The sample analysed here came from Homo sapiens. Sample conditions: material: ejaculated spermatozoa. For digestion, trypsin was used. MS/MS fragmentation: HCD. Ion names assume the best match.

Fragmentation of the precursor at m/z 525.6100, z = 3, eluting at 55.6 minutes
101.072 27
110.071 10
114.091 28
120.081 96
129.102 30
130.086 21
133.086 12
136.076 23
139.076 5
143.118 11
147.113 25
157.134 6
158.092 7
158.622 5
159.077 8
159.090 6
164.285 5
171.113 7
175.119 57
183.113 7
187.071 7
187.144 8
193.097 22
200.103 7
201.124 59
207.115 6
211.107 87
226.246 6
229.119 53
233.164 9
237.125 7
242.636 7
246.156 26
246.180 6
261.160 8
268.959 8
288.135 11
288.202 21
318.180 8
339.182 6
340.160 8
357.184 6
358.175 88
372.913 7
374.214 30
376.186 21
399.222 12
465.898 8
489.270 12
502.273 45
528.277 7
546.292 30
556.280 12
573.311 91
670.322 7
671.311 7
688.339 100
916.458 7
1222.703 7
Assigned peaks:
mz,ion
175.119,y(1)
246.156,y(2)
374.214,y(3)
502.273,y(4)
573.311,y(5)
688.339,y(6)
229.119,b(2)
376.186,b(3)
489.270,b(4)
546.292,b(5)
158.092,y(1)-17
357.184,y(3)-17
556.280,y(5)-17
670.322,y(6)-18
671.311,y(6)-17
211.107,b(2)-18
358.175,b(3)-18
528.277,b(5)-18
114.091,a(1)
201.124,a(2)
143.118,int(LG-28)
159.077,int(DA-28)
171.113,int(LG)
187.071,int(DA)
200.103,int(AQ)
233.164,int(FL-28)
261.160,int(FL)
318.180,int(FLG)
399.222,int(LGLD)
101.072,immonium Q
120.081,immonium F
Likeliest peptide: [Acetyl]-VSFLGLDLDAQQAR (0.99)
Mods: acetylation on the N-terminus
Molecular formula: C69H111N19O23
Protein match: Angiotensin-converting enzyme (ACE, P12821)
Residues: 1243-1256
Residues whose order the peaks leave open: V1-S2, L6-L8